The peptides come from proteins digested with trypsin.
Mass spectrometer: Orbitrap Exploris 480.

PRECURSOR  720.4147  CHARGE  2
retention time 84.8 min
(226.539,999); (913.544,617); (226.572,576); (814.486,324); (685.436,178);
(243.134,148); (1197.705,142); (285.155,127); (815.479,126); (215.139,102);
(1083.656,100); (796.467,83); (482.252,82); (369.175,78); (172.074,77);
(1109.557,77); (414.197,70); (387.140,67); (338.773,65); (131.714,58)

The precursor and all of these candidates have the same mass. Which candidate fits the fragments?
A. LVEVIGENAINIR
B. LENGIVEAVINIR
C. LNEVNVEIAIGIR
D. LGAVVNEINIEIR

LENGIVEAVINIR, labeled B. A count of matched b and y ions gives 0 for A, 7 for B, 1 for C and 1 for D.

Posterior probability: 0.99
Peak annotations:
mz,ion
685.436,y6
814.486,y7
913.544,y8
1083.656,y10
1197.705,y11
243.134,b2
414.197,b4
796.467,y7-H2O
215.139,a2
285.155,int. NGI